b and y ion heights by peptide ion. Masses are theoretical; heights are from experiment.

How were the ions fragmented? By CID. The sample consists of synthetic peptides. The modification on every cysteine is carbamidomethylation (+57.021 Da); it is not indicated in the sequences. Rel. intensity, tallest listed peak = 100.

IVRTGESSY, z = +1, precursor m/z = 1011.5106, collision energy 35
369.261:17(b3) 470.309:9(b4) 527.330:13(b5) 643.257:6(y6) 656.373:100(b6)
743.405:17(b7) 799.358:13(y7) 830.437:28(b8) 898.427:6(y8)

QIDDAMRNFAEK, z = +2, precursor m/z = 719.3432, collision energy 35
483.745:75(y8 2+) 541.258:75(y9 2+) 581.769:50(b10 2+) 646.290:75(b11 2+) 655.314:50(y11 2+)
966.483:100(y8) 1081.510:50(y9) 1162.531:50(b10) 1196.536:75(y10) 1291.574:50(b11)

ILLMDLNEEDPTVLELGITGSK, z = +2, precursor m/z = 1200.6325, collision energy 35
392.214:12(y4) 562.320:24(y6) 586.327:12(b5) 675.404:24(y7) 699.411:12(b6)
804.446:35(y8) 813.454:6(b7) 917.530:100(y9) 942.496:18(b8) 1016.599:18(y10)
1071.539:18(b9) 1087.548:18(y20 2+) 1186.566:35(b10) 1214.699:94(y12) 1329.726:65(y13)
1458.769:47(y14) 1483.735:24(b13) 1587.811:29(y15) 1596.819:12(b14) 1701.854:24(y16)
1725.862:12(b15) 1814.938:12(y17) 1929.965:12(y18)

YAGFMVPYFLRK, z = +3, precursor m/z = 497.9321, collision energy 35
208.653:3(y3 2+) 235.108:29(b2) 292.129:3(b3) 412.245:13(y6 2+) 439.198:3(b4)
461.779:8(y7 2+) 527.299:24(y8 2+) 570.238:3(b5) 600.834:6(y9 2+) 629.344:100(y10 2+)
664.863:56(y11 2+) 669.307:3(b6) 673.342:2(b11 2+) 823.482:10(y6)